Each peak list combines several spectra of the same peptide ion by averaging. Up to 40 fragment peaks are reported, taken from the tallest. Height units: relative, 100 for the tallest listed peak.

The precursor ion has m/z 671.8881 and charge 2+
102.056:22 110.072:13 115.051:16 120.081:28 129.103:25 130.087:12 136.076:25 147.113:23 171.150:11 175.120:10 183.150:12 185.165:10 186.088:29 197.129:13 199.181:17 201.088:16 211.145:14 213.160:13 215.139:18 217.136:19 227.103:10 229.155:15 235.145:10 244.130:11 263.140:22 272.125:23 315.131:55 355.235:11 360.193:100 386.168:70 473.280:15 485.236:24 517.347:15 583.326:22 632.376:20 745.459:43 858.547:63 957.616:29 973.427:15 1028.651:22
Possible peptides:
1. (carb)-AAEAVIIDTIRK (confidence 0.99)
Mods: carbamylation on the N-terminus
Chemical formula: C58H103N17O19
Theoretical neutral mass: 1341.7616 Da
Bond coverage: 9 of 11
Protein match: Nus factor SuhB (suhB, P0ADG4)
Position in protein: 46-57
Species: Escherichia coli
Residues whose order the peaks leave open: T9-R11
What each peak is: 102.056 -> immonium E | 115.051 -> b1 | 129.103 -> y1-H2O | 130.087 -> y1-NH3 | 147.113 -> y1 | 185.165 -> int VI-CO | 186.088 -> b2 | 197.129 -> int TI-H2O | 201.088 -> int AE | 213.160 -> int VI | 215.139 -> int TI | 272.125 -> int AEA | 315.131 -> b3 | 386.168 -> b4 | 485.236 -> b5 | 517.347 -> y4 | 632.376 -> y5 | 745.459 -> y6 | 858.547 -> y7 | 957.616 -> y8 | 1028.651 -> y9

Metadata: Biological source: Escherichia coli. The technique used to fragment the peptides was HCD.